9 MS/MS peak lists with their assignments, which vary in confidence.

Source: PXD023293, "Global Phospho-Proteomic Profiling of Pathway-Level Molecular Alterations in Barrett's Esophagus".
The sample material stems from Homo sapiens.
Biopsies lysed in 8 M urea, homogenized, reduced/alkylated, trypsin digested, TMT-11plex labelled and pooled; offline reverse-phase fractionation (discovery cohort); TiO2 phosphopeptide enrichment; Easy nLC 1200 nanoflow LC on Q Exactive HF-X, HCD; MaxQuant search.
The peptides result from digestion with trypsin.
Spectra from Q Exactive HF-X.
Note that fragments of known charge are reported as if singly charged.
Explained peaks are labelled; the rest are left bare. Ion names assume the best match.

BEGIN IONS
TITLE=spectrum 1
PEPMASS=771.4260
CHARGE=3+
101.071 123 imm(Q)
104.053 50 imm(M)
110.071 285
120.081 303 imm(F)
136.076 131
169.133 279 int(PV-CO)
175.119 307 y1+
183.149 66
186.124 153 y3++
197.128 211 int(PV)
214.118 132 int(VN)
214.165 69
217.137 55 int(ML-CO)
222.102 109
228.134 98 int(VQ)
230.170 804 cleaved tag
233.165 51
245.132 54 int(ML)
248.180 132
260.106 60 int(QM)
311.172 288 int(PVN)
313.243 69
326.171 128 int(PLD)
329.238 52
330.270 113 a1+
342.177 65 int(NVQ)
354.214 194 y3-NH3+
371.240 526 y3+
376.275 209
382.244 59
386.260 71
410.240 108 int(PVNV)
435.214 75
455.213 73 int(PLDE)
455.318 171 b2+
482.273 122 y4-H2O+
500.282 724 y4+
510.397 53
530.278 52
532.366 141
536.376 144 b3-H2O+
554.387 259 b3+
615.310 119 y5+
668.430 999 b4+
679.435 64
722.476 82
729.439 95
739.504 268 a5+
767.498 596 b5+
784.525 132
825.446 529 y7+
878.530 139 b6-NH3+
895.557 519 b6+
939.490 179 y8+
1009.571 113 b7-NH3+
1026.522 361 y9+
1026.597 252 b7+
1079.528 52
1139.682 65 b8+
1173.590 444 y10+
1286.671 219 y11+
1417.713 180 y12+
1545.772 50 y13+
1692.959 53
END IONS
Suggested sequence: K(+229.16)PVNVQMLFSNPLDEPVR
Chance of being right: 99%
PTMs: a TMT 6/10/11-plex tag on K1
Precursor error: +0.0 ppm
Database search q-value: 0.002
Organism: Homo sapiens
Measured neutral mass: 2311.256 Da

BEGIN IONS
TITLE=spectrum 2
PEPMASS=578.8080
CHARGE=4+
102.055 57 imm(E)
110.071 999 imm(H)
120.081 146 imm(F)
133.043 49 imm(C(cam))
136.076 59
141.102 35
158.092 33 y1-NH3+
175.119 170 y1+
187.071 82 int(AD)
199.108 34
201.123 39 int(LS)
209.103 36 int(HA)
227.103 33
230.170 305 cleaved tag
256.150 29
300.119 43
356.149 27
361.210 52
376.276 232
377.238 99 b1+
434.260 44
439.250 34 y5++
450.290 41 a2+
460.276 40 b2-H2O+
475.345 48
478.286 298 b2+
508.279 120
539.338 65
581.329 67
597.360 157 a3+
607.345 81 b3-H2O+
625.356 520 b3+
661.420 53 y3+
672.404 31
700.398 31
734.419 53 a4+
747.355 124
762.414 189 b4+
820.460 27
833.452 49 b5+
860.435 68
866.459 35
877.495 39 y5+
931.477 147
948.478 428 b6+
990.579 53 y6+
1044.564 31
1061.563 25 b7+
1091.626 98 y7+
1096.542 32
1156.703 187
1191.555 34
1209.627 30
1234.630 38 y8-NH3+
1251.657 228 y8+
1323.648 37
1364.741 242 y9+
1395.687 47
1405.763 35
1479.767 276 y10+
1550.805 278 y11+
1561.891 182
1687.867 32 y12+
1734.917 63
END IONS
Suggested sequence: (+229.16)-FTFHADIC(+57.02)TLSEK(+229.16)ER
Chance of being right: 99%
PTMs: a TMT 6/10/11-plex tag on the N-terminus, carbamidomethylation on C8 and a TMT 6/10/11-plex tag on K13
Precursor error: -0.3 ppm
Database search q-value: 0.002
Organism: Homo sapiens
Measured neutral mass: 2311.203 Da

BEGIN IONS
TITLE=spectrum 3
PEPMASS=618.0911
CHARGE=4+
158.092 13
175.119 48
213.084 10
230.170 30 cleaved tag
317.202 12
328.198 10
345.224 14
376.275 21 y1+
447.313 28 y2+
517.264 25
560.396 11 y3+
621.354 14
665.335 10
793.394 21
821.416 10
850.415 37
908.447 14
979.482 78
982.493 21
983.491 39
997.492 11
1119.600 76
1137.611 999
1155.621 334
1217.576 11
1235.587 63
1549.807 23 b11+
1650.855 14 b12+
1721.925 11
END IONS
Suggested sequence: SETK(+229.16)DLLFRDDTVC(+57.02)LAK(+229.16)
Chance of being right: 90%
PTMs: a TMT 6/10/11-plex tag on K4, carbamidomethylation on C14 and a TMT 6/10/11-plex tag on K17
Precursor error: +0.1 ppm
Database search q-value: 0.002
Organism: Homo sapiens
Measured neutral mass: 2468.335 Da

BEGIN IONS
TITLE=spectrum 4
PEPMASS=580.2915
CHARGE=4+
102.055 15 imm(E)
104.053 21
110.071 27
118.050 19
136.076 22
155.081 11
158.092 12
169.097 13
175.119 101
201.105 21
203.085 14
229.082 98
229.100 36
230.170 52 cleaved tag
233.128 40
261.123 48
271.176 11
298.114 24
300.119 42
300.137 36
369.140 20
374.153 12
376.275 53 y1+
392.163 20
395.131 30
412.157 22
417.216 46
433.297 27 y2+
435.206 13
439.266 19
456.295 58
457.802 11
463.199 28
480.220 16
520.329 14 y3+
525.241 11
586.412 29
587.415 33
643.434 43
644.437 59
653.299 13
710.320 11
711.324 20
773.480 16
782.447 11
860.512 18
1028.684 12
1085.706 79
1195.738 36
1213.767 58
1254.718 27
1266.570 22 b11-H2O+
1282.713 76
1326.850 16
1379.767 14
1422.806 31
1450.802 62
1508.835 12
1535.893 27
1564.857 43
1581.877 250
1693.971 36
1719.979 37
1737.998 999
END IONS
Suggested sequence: QAQQERDELADEIANSSGK(+229.16)
Chance of being right: 60%
Measured neutral mass: 2317.137 Da

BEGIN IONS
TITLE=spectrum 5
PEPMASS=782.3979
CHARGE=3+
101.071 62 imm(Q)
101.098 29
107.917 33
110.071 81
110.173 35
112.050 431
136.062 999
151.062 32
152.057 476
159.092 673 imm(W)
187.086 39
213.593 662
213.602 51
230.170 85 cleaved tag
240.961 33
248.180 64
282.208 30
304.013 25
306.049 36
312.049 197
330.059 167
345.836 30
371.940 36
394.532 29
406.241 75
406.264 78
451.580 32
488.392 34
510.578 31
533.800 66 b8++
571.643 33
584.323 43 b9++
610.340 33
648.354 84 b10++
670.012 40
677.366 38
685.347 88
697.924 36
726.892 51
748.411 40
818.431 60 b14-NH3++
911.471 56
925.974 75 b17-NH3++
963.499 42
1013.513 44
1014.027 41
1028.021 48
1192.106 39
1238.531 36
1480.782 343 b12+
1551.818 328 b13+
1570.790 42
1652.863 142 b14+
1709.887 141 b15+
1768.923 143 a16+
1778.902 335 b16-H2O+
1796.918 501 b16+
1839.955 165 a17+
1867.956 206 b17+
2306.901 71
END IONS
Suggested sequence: (+229.16)-GQNRPGVQTQGQATGSAWVSS
Chance of being right: 60%
Measured neutral mass: 2344.172 Da

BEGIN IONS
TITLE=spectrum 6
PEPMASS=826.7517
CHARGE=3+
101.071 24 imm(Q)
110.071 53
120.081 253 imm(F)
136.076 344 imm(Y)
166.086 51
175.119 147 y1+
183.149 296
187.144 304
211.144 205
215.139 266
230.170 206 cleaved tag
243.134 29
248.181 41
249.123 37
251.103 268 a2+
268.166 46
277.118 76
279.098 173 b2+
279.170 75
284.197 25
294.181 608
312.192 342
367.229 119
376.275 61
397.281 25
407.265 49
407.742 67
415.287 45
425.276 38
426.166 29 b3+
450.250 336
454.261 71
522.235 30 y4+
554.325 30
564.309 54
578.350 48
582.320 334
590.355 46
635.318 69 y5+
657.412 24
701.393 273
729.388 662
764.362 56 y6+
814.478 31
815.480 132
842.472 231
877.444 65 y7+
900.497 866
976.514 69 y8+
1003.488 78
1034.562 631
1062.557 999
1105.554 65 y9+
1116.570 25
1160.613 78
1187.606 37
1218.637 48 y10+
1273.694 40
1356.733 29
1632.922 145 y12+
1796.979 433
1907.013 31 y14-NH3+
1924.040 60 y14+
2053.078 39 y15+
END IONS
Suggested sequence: DYFEQYGK(+229.16)IEVIEIMTDR
Chance of being right: 99%
PTMs: a TMT 6/10/11-plex tag on K8
Precursor error: -0.7 ppm
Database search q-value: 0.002
Measured neutral mass: 2477.233 Da

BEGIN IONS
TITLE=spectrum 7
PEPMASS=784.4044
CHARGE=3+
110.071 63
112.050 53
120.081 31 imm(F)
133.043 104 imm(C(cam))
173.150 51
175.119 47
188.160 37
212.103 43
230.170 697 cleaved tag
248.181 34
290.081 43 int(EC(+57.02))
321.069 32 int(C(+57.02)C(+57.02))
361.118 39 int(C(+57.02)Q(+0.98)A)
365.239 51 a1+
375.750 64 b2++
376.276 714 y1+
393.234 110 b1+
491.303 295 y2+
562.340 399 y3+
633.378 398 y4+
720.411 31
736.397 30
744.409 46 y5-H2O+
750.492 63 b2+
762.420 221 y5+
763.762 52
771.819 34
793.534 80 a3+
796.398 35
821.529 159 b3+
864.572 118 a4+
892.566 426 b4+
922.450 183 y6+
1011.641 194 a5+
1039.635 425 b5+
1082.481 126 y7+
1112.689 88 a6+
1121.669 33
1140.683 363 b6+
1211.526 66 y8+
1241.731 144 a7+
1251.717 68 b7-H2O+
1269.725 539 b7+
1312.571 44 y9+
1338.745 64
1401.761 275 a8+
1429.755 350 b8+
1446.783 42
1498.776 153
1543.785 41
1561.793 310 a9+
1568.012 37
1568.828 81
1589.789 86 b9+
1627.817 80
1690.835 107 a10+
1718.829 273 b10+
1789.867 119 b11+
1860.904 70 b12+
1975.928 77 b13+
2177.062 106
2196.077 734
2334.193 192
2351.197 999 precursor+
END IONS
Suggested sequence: (+229.16)-YK(+229.16)AAFTEC(+57.02)C(+57.02)Q(+0.98)AADK(+229.16)
Chance of being right: 99%
PTMs: a TMT 6/10/11-plex tag on the N-terminus, a TMT 6/10/11-plex tag on K2, carbamidomethylation on C8, carbamidomethylation on C9, deamidation on Q10 and a TMT 6/10/11-plex tag on K14
Precursor error: +0.3 ppm
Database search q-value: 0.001
Organism: Homo sapiens
Measured neutral mass: 2350.191 Da

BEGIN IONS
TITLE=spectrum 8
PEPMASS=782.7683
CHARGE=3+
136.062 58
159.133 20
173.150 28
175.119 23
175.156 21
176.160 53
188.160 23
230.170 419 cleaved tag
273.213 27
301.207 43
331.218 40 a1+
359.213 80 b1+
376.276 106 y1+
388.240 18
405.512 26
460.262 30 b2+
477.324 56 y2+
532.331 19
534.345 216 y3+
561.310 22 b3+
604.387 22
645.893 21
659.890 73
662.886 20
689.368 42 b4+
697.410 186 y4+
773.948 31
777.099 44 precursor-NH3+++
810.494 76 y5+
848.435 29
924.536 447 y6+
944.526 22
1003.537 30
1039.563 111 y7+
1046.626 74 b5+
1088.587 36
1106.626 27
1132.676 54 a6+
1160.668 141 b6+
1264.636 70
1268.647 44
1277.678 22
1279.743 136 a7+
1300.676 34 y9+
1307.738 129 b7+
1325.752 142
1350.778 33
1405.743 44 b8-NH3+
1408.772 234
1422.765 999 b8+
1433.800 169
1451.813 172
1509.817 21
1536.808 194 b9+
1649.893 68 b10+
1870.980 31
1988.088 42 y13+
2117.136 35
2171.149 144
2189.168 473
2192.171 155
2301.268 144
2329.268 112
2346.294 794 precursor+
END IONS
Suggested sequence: (+229.16)-ETTQK(+229.16)NFN(+0.98)NLYGTK(+229.16)
Chance of being right: 95%
PTMs: a TMT 6/10/11-plex tag on the N-terminus, a TMT 6/10/11-plex tag on K5, deamidation on N8 and a TMT 6/10/11-plex tag on K14
Precursor error: -0.2 ppm
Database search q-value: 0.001
Organism: Homo sapiens
Measured neutral mass: 2345.283 Da

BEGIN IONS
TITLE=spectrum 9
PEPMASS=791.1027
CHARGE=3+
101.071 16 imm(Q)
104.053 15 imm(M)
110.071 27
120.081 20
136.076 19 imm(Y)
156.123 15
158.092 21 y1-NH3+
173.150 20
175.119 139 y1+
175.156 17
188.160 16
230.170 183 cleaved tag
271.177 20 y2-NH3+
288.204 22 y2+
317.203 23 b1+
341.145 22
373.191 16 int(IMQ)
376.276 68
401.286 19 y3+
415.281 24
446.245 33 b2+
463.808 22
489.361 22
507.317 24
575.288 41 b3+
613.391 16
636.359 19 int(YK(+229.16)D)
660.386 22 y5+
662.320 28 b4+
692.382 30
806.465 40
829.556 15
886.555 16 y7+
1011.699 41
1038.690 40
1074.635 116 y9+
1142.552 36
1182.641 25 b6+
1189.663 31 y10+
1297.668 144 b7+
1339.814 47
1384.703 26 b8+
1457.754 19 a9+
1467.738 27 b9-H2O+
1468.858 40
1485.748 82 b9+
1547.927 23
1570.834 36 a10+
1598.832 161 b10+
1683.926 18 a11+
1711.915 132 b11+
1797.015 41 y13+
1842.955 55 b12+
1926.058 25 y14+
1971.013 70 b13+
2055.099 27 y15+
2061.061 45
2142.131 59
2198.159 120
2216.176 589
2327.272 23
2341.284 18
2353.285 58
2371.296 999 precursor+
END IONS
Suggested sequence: (+229.16)-SEESYK(+229.16)DSTLIMQLLR
Chance of being right: 99%
PTMs: a TMT 6/10/11-plex tag on the N-terminus and a TMT 6/10/11-plex tag on K6
Precursor error: -0.3 ppm
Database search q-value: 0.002
Measured neutral mass: 2370.286 Da